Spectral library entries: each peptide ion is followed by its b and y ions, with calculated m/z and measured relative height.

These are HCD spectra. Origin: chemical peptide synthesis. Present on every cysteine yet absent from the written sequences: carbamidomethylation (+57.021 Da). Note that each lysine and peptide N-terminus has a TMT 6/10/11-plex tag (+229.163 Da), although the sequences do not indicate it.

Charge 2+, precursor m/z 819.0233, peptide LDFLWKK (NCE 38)
343.254	300	b1
376.276	490	y1
458.281	999	b2
516.852	60	y4^2+
590.386	460	y5^2+
605.350	380	b3
631.389	100	b6^2+
647.900	90	y6^2+
718.434	410	b4
733.534	360	y2
904.513	160	b5
919.613	320	y3
1032.697	150	y4
1179.765	260	y5
1261.771	80	b6
1294.792	140	y6

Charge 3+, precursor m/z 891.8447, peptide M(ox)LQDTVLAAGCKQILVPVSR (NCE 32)
175.119	270	y1
262.151	80	y2
377.206	210	b1
458.272	999	y4
490.290	110	b2
557.341	170	y5
618.348	70	b3
634.916	130	y9^2+
670.425	210	y6
714.932	90	y10^2+
733.375	140	b4
743.442	280	y11^2+
778.961	240	y12^2+
783.509	100	y7
814.479	220	y13^2+
933.491	180	b6
946.013	120	b13^2+
971.079	619	y16^2+
1002.555	180	b14^2+
1028.593	250	y17^2+
1059.097	220	b15^2+
1092.622	190	y18^2+
1108.631	400	b16^2+

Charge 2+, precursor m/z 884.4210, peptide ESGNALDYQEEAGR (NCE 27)
175.119	80	y1
232.140	40	y2
303.178	270	y3
359.213	310	b1
432.220	200	y4
446.245	110	b2
503.266	50	b3
561.263	40	y5
617.309	110	b4
688.346	150	b5
689.321	50	y6
801.430	170	b6
852.385	999	y7
916.457	979	b7
967.412	100	y8
1079.521	90	b8
1080.496	80	y9
1151.533	50	y10
1207.579	70	b9
1265.576	30	y11
1322.597	40	y12
1336.622	80	b10
1409.629	90	y13
1465.664	80	b11